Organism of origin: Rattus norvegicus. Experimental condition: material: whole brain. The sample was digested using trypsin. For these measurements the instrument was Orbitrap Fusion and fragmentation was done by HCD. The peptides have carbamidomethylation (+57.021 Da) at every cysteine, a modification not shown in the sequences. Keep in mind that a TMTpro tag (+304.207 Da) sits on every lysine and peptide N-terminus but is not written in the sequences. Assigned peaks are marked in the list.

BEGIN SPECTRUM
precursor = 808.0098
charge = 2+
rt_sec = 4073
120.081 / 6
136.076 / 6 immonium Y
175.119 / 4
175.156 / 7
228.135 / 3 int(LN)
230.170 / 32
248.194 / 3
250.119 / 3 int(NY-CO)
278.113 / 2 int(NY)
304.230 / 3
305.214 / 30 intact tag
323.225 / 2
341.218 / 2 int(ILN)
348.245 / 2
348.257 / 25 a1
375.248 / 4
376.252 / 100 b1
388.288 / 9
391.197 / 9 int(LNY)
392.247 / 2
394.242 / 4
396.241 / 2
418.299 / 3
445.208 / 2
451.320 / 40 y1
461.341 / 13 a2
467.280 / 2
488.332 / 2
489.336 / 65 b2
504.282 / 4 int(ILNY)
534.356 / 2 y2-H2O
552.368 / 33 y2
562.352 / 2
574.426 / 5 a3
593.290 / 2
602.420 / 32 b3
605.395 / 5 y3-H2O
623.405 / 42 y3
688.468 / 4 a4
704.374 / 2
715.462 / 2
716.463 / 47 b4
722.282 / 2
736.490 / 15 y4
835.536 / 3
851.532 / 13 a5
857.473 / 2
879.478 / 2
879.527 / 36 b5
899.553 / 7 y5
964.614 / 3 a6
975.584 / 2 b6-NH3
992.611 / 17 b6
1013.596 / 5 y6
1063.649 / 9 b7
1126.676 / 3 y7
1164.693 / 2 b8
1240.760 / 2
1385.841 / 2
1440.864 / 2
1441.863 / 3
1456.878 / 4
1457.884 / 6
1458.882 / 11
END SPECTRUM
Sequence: AILNYIATK
Estimated probability: 0.99
Next best: none close
Elemental formula: C63[13C]14H129N13[15N]4O19
Backbone bonds with an ion: 8 of 8
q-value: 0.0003